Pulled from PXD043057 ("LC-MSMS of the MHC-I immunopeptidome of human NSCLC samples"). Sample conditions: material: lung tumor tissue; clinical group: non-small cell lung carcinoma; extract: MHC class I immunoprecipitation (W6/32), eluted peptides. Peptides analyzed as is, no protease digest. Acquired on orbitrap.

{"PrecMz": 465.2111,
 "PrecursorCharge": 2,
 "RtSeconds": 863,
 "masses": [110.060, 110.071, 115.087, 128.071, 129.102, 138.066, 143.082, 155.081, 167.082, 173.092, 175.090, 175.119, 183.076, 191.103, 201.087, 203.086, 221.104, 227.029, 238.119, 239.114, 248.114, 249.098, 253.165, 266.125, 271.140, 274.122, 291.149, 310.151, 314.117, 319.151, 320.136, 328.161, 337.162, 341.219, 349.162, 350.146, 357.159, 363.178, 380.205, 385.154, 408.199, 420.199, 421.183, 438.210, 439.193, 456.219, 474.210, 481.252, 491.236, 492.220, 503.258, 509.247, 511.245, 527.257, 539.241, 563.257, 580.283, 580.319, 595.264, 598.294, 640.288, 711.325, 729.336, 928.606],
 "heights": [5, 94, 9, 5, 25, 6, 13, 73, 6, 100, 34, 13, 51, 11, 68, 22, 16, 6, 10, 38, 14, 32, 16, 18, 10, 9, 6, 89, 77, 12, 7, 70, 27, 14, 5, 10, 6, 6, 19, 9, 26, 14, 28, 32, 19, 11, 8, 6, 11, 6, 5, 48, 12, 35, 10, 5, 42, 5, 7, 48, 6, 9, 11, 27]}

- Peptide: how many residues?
  Residues: 9.

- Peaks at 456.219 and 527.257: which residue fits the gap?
  The two peaks differ by 71.038; this matches alanine (A), residue mass 71.037.

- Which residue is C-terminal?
  Alanine (A).

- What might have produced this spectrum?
  #1 EAMAAQHTA | 99%

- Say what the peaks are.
  110.071 = imm(H); 115.087 = AA-CO internal; 143.082 = AA internal; 173.092 = a2; 175.090 = AM-CO internal; 183.076 = b2-H2O; 191.103 = y2; 201.087 = b2; 203.086 = AM internal; 221.104 = HT-H2O internal; 239.114 = HT internal; 266.125 = QH internal; 271.140 = AAQ internal; 274.122 = AMA internal; 310.151 = y3-H2O; 314.117 = b3-H2O; 328.161 = y3; 337.162 = AQH internal; 385.154 = b4-H2O; 408.199 = AAQH internal; 438.210 = y4-H2O; 439.193 = y4-NH3; 456.219 = y4; 509.247 = y5-H2O; 527.257 = y5; 580.283 = y6-H2O; 598.294 = y6; 711.325 = y7-H2O; 729.336 = y7

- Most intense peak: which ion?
  Identity of m/z 173.092: a2 - the first 2 residues (EA), charge 1+, minus CO.

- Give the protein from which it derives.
  Nuclear mitotic apparatus protein 1 (NUMA1, Q14980), residues 791 to 799.

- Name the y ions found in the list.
  y2, y3, y4, y5, y6 and y7.

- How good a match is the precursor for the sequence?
  We calculate m/z 465.2109, so the error is +0.4 ppm.